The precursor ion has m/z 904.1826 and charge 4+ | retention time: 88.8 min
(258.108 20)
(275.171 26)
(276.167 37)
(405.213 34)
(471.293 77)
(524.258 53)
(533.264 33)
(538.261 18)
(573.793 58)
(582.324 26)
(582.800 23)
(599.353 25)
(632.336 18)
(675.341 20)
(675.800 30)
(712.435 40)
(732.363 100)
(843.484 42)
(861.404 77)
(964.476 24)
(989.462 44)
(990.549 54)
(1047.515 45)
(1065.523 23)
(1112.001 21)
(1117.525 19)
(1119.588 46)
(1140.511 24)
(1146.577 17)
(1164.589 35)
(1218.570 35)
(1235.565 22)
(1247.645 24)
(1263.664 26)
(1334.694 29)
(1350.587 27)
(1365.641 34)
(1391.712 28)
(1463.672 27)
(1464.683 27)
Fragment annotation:
| m/z | ion |
|---|---|
| 276.167 | y2 |
| 405.213 | y3 |
| 675.341 | y6 |
| 732.363 | y7 |
| 861.404 | y8 |
| 989.462 | y9 |
| 1117.525 | y10 |
| 1218.570 | y11 |
| 1365.641 | y12 |
| 1112.001 | y20²⁺ |
| 1140.511 | y21²⁺ |
| 538.261 | b5 |
| 964.476 | b9 |
| 1065.523 | b10 |
| 533.264 | b10²⁺ |
| 1164.589 | b11 |
| 582.800 | b11²⁺ |
| 1263.664 | b12 |
| 632.336 | b12²⁺ |
| 1334.694 | b13 |
| 1391.712 | b14 |
| 1047.515 | b10-H2O |
| 524.258 | b10-H2O²⁺ |
| 1146.577 | b11-H2O |
| 573.793 | b11-H2O²⁺ |
| 258.108 | internal QE |
Peptide candidates:
1. SLEHAPTVETVVAGPLC(+57.02)ESGDVFTQQEGGNVETR, very high, 99%
Modifications: carbamidomethylation on C17
Monoisotopic mass: 3612.7002 Da
Precursor error: +0.3 ppm
Matched intensity: 65%
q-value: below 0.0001
Protein: Diaminopimelate decarboxylase (lysA, P00861)
Order not fixed by the main ion series: S1-A5, P6-E9, P15-V22, G29-V31, T33-R34

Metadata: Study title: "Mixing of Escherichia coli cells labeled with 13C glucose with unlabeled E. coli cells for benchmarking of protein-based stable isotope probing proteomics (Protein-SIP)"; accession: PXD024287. Species of origin: Escherichia coli. SDT lysis at 95 °C, FASP tryptic digestion; 400 ng peptides on a C18 precolumn and 50 cm PepMap C18 EASY-Spray column, 140 min gradient, Q Exactive Plus, MS1 resolution 70,000. Conditions of this sample: strain: K-12; material: cell pellet; medium: M9 minimal medium with glucose. Digested with trypsin. The instrument in this experiment was Q Exactive Plus; ions were fragmented by HCD.